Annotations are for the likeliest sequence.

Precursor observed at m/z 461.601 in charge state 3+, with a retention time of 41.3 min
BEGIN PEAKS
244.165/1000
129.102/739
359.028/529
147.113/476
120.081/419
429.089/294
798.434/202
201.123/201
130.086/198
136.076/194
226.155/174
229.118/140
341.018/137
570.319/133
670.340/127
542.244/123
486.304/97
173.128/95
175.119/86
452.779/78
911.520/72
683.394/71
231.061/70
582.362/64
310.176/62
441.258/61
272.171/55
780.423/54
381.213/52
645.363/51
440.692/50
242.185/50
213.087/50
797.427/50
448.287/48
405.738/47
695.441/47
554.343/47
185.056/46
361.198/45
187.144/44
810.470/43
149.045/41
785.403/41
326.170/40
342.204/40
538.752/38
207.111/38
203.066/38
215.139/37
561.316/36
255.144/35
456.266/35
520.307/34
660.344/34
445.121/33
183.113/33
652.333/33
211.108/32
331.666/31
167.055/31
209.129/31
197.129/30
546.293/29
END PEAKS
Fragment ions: 129.10 -> y1-18 | 130.09 -> y1-17 | 147.11 -> y1 | 201.12 -> a2 | 211.11 -> b2-18 | 226.16 -> y2-18 | 229.12 -> b2 | 244.17 -> y2 | 326.17 -> internal-PDL | 342.20 -> b3 | 405.74 -> b7^2 | 542.24 -> internal-PDLTD | 561.32 -> b10-18^2 | 570.32 -> b10^2 | 670.34 -> y6-18 | 695.44 -> b6 | 785.40 -> y7 | 810.47 -> b7
Rank 1: [Acetyl]-SVIKKPDLTDPK - 0.98
Formula: C62H107N15O20; Monoisotopic mass: 1381.7817 Da; Intensity explained: 49%; Bond coverage: 7 of 11; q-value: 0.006; Neutral mass: 1381.781 Da

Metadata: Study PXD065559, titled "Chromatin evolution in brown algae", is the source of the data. The protease here was trypsin. Fragmentation = HCD.